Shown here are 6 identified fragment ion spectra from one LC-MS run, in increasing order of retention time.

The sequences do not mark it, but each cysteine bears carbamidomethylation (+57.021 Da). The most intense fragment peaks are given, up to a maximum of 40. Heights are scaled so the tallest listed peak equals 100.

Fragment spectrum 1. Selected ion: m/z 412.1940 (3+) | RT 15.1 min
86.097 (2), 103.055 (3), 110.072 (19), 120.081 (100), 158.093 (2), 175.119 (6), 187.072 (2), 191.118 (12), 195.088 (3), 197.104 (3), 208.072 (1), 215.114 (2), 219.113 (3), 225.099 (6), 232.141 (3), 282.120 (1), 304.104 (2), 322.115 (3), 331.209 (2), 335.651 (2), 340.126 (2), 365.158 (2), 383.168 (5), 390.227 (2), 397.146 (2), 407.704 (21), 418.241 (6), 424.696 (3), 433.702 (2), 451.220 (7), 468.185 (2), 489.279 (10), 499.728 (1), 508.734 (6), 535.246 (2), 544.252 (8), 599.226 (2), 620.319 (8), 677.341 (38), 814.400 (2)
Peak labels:
| m/z | ion |
|---|---|
| 175.119 | y1 |
| 232.141 | y2 |
| 331.209 | y3 |
| 418.241 | y4 |
| 489.279 | y5 |
| 620.319 | y6 |
| 677.341 | y7 |
| 814.400 | y8 |
| 407.704 | y8^2+ |
| 451.220 | y9^2+ |
| 508.734 | y10^2+ |
| 544.252 | y11^2+ |
| 219.113 | b2 |
| 158.093 | y1-NH3 |
| 215.114 | y2-NH3 |
| 499.728 | y10-H2O^2+ |
| 535.246 | y11-H2O^2+ |
| 191.118 | a2 |
| 187.072 | AD internal |
| 195.088 | HG internal |
| 197.104 | SH-CO internal |
| 225.099 | SH internal |
| 282.120 | SHG internal |
| 322.115 | DSH-H2O internal |
| 340.126 | DSH internal |
| 397.146 | DSHG internal |
| 110.072 | H immonium |
| 120.081 | F immonium |
First choice: FADSHGMASVGR
Chance of being right: 0.99
Also possible: none found
Calculated monoisotopic mass: 1233.5561 Da | Precursor mass error: +3.3 ppm | Explained intensity: 91% | Neutral mass: 1233.560 Da

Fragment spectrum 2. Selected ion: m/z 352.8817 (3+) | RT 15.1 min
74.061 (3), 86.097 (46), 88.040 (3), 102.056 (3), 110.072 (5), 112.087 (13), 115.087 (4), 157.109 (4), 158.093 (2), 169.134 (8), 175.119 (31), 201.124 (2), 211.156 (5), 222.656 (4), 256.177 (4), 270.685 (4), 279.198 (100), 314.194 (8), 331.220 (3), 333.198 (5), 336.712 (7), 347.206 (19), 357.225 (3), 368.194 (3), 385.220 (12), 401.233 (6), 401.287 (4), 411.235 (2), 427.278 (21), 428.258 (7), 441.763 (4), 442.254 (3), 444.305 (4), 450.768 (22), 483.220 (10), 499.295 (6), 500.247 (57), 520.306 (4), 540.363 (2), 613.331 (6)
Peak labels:
| m/z | ion |
|---|---|
| 175.119 | y1 |
| 331.220 | y2 |
| 444.305 | y3 |
| 222.656 | y3^2+ |
| 279.198 | y4^2+ |
| 336.712 | y5^2+ |
| 401.233 | y6^2+ |
| 450.768 | y7^2+ |
| 256.177 | b2 |
| 385.220 | b3 |
| 500.247 | b4 |
| 613.331 | b5 |
| 441.763 | b7^2+ |
| 157.109 | y1-H2O |
| 158.093 | y1-NH3 |
| 314.194 | y2-NH3 |
| 427.278 | y3-NH3 |
| 540.363 | y4-NH3 |
| 270.685 | y4-NH3^2+ |
| 442.254 | y7-NH3^2+ |
| 368.194 | b3-NH3 |
| 483.220 | b4-NH3 |
| 357.225 | a3 |
| 347.206 | p-NH3^3+ |
| 86.097 | L/I immonium |
| 88.040 | D immonium |
| 102.056 | E immonium |
| 112.087 | R-NH3 immonium |
First choice: RVEDILRR
Chance of being right: 0.99
Also possible: none found
Calculated monoisotopic mass: 1055.6200 Da | Precursor mass error: +3.1 ppm | Explained intensity: 88% | Neutral mass: 1055.623 Da

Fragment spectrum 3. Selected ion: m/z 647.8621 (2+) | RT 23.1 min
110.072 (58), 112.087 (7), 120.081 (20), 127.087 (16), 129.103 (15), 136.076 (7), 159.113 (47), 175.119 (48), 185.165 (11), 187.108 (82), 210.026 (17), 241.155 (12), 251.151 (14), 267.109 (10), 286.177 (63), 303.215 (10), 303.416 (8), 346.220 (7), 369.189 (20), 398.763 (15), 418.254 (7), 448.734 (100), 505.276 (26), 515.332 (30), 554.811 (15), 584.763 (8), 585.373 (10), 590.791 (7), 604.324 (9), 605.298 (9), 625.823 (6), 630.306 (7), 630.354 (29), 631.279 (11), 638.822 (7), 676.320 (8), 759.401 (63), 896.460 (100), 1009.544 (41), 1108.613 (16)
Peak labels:
| m/z | ion |
|---|---|
| 175.119 | y1 |
| 515.332 | y4 |
| 630.354 | y5 |
| 759.401 | y6 |
| 896.460 | y7 |
| 448.734 | y7^2+ |
| 1009.544 | y8 |
| 505.276 | y8^2+ |
| 1108.613 | y9 |
| 554.811 | y9^2+ |
| 187.108 | b2 |
| 286.177 | b3 |
| 159.113 | a2 |
| 251.151 | IH internal |
| 267.109 | HE internal |
| 110.072 | H immonium |
| 112.087 | R-NH3 immonium |
First choice: SVVIHEDVLQR
Chance of being right: 0.99
Also possible: none found
Calculated monoisotopic mass: 1293.7041 Da | Precursor mass error: +4.3 ppm | Explained intensity: 75% | Neutral mass: 1293.710 Da

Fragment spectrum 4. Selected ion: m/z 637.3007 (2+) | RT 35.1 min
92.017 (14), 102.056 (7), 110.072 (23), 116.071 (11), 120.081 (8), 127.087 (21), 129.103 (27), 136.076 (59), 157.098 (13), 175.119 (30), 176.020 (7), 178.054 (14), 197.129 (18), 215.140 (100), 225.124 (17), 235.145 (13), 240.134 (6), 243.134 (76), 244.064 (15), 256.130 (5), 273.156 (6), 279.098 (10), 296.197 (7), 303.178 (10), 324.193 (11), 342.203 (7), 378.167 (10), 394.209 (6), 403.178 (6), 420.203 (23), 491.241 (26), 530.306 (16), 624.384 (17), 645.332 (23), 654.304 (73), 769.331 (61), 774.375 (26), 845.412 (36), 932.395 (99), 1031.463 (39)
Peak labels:
| m/z | ion |
|---|---|
| 175.119 | y1 |
| 420.203 | y4 |
| 491.241 | y5 |
| 654.304 | y6 |
| 769.331 | y7 |
| 932.395 | y8 |
| 1031.463 | y9 |
| 243.134 | b2 |
| 342.203 | b3 |
| 403.178 | y4-NH3 |
| 225.124 | b2-H2O |
| 324.193 | b3-H2O |
| 102.056 | a1 |
| 215.140 | a2 |
| 279.098 | YD internal |
| 378.167 | VYD internal |
| 136.076 | Y immonium |
First choice: ELVYDYAGGMR
Chance of being right: 0.99
Also possible: none found
Calculated monoisotopic mass: 1272.5809 Da | Precursor mass error: +4.7 ppm | Explained intensity: 66% | Neutral mass: 1272.587 Da

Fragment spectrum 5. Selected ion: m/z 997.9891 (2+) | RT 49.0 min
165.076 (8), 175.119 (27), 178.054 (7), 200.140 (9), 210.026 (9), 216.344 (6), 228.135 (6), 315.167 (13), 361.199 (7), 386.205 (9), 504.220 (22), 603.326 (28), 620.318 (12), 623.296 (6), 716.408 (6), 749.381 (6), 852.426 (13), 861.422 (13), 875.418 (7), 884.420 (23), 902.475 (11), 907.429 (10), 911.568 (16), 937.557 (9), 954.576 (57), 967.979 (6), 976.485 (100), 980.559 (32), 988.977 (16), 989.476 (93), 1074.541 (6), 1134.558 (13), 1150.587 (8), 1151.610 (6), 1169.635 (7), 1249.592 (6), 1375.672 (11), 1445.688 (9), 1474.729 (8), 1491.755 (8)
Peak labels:
| m/z | ion |
|---|---|
| 175.119 | y1 |
| 603.326 | y5 |
| 716.408 | y6 |
| 902.475 | y8 |
| 1150.587 | y10 |
| 884.420 | y17^2+ |
| 228.135 | b2 |
| 852.426 | y17-CH4SO^2+ |
| 875.418 | y17-H2O^2+ |
| 200.140 | a2 |
| 988.977 | p-H2O^2+ |
| 989.476 | p-NH3^2+ |
First choice: NLPGGGTTM[+15.9949]TFGEIPFSPR
Chance of being right: 0.85
Also possible: none found
Calculated monoisotopic mass: 1993.9568 Da | Precursor mass error: +3.4 ppm | Explained intensity: 37% | Neutral mass: 1993.964 Da

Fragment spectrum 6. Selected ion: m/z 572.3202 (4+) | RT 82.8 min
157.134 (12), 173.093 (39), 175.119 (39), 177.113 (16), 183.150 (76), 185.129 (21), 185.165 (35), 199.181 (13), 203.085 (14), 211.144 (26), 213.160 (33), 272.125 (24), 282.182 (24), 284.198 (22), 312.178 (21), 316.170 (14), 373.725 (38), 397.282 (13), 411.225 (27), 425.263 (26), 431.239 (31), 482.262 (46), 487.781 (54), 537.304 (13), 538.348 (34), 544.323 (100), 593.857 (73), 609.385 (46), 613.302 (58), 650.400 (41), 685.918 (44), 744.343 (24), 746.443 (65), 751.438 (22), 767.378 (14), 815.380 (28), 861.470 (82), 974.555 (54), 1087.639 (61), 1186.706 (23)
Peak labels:
| m/z | ion |
|---|---|
| 175.119 | y1 |
| 312.178 | y2 |
| 425.263 | y3 |
| 538.348 | y4 |
| 609.385 | y5 |
| 746.443 | y6 |
| 373.725 | y6^2+ |
| 861.470 | y7 |
| 431.239 | y7^2+ |
| 974.555 | y8 |
| 487.781 | y8^2+ |
| 1087.639 | y9 |
| 544.323 | y9^2+ |
| 1186.706 | y10 |
| 593.857 | y10^2+ |
| 650.400 | y11^2+ |
| 685.918 | y12^2+ |
| 751.438 | y13^2+ |
| 173.093 | b2 |
| 767.378 | b8-H2O |
| 157.134 | IA-CO internal |
| 183.150 | PI-CO internal |
| 185.129 | IA internal |
| 185.165 | LV-CO internal |
| 203.085 | AM internal |
| 211.144 | PI internal |
| 213.160 | LV internal |
| 272.125 | AEA internal |
| 282.182 | PIA internal |
| 284.198 | ALV internal |
| 316.170 | MAL internal |
| 397.282 | ALVL internal |
| 411.225 | PIAE internal |
| 482.262 | PIAEA internal |
| 613.302 | PIAEAM internal |
First choice: ATPIAEAMMALVLIDHALLHR
Chance of being right: 0.99
Also possible: none found
Calculated monoisotopic mass: 2285.2388 Da | Precursor mass error: +5.6 ppm | Explained intensity: 94% | Neutral mass: 2285.252 Da

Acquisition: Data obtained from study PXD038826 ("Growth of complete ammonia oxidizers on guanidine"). The specimen is from Candidatus Nitrospira inopinata. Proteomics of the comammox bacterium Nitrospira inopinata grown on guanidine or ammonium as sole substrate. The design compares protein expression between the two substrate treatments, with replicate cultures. Cells lysed in urea/thiourea, reduced with DTT, alkylated with iodoacetamide, trypsin digested, desalted on C18 ZipTips; nanoLC-MS on Q Exactive HF, Orbitrap MS 350-1550 m/z at 120,000 resolution. The protease here was trypsin. Run on Q Exactive HF, fragmented with HCD.